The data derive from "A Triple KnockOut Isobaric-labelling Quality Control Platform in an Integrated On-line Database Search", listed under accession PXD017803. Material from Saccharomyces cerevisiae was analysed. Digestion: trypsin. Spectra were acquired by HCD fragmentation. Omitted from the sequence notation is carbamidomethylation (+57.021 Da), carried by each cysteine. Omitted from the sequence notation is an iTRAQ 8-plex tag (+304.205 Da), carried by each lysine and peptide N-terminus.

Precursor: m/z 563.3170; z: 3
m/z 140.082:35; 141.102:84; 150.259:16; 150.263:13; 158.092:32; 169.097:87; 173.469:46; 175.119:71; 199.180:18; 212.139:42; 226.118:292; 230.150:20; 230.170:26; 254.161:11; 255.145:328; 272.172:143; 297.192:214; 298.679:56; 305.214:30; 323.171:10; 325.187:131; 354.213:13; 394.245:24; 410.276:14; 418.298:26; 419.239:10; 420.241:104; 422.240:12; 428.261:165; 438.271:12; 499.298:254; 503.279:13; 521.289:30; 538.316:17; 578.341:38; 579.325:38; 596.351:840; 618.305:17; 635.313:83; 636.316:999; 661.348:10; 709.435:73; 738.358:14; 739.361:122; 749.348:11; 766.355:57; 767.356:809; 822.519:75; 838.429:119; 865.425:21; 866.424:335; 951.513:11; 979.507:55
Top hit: DTDMVLIPAGVPR
P(correct): 99%
Other candidates: nothing close
Modifications: only the fixed ones
Chemical formula: C67[13C]7H126N19[15N]O22S
Observed mass: 1686.929 Da
Stretches of unproven order: G10-V11
Fragment assignments:
y1: 175.119
y2: 272.172
y4: 428.261
y5: 499.298
y6: 596.351
y6(2+): 298.679
y7: 709.435
y8: 822.519
b1: 420.241
b2: 521.289
b3: 636.316
b4: 767.356
b5: 866.424
b6: 979.507
y1-17: 158.092
y2-18: 254.161
y2-17: 255.145
y3-17: 354.213
y6-17: 579.325
b2-18: 503.279
b3-18: 618.305
b4-18: 749.348
a4: 739.361
a5: 838.429
a6: 951.513
internal-PA-28: 141.102
internal-PA: 169.097
internal-PAG: 226.118
internal-PAGV: 325.187
internal-PAGVP: 422.240
tag ion: 305.214